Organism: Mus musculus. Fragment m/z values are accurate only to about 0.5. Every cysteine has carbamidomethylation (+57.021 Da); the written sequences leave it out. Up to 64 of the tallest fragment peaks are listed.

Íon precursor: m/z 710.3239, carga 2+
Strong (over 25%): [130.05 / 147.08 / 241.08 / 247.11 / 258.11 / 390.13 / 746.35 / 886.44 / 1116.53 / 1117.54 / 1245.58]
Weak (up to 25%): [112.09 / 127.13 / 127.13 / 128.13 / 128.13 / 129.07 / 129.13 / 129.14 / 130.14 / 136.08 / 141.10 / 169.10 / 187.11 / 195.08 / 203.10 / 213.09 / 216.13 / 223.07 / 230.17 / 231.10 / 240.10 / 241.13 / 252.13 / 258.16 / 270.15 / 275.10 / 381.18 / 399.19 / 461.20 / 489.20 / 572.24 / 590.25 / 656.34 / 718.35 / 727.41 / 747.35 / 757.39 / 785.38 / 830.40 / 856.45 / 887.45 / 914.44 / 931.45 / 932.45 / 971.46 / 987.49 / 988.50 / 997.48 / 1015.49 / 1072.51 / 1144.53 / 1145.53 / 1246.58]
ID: EQTQ(deam)WRQ(deam)ANEK (85%)
Modifications: deamidation on Q4 and deamidation on Q7
Intensity explained: 42%
From protein: Dedicator of cytokinesis protein 8 (Dock8, Q8C147)
Location: 1402-1412
Residues whose order the peaks leave open: E1-Q2, T3-Q4, N9-E10
What each peak is:
147.08 → y1
390.13 → y3
461.20 → y4
590.25 → y5
746.35 → y6
932.45 → y7
258.11 → b2
830.40 → b6
130.05 → y1-NH3
572.24 → y5-H2O
914.44 → y7-H2O
240.10 → b2-H2O
241.08 → b2-NH3
656.34 → b5-H2O
230.17 → a2
1144.53 → b9 or y9-H2O
747.35 → y6 isotope